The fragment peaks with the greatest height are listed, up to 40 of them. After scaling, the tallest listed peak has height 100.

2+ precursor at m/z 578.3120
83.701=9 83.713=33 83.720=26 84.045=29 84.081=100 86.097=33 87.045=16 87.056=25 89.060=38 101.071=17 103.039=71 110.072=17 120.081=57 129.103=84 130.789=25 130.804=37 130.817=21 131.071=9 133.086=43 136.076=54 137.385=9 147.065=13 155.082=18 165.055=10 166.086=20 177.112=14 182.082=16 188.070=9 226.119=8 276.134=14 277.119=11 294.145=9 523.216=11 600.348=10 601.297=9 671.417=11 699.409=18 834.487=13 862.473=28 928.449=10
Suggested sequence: KVDRTVYQF [99%]
Modifications: none
Monoisotopic mass: 1154.6084 Da
Explained intensity: 40%
Cleavages seen: 5 of 8
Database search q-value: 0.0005
Organism: Homo sapiens
Observed mass: 1154.609 Da
Explained peaks: K-NH3 immonium at 84.081 | F immonium at 120.081 | Y immonium at 136.076 | Q-NH3 immonium at 84.045 | b7+ at 862.473 | y1+ at 166.086 | b6+ at 699.409 | Q immonium at 101.071 | y2-H2O+ at 276.134 | a7+ at 834.487 | y2-NH3+ at 277.119 | a6+ at 671.417 | y7+ at 928.449 | b5+ at 600.348 | y2+ at 294.145

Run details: The sample is from Homo sapiens. Recorded for this sample: material: leukemic blasts; clinical group: acute myeloid leukemia; extract: MHC class I peptides. Protease: none. The measurements were made on Q Exactive HF.